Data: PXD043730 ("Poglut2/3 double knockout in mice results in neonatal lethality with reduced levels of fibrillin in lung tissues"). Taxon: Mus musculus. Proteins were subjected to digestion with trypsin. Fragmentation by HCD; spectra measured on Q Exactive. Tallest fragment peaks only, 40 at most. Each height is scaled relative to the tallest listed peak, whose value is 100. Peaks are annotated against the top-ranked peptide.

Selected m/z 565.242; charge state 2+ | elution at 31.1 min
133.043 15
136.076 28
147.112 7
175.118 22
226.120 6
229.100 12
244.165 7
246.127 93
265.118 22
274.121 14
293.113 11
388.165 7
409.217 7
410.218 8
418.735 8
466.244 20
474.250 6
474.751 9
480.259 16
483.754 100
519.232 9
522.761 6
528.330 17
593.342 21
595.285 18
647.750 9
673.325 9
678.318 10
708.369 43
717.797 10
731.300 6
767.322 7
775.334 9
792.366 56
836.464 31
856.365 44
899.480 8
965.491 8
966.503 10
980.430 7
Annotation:
- y1 +R, 175.118
- y3 +SF, 409.217
- y4 +G, 466.244
- y5 +E, 595.285
- y7 +NM[+15.9949], 856.365
- b2 +C[+57.0215]I, 274.121
- b3 +N, 388.165
- y6-CH4SO, 678.318
- y7-CH4SO, 792.366
- a1, 133.043
- a2, 246.127
Candidate sequences:
- C[+57.0215]INM[+15.9949]EGSFR [very high]
Calculated mass: 1128.4692 Da
Protein's organism: Mus musculus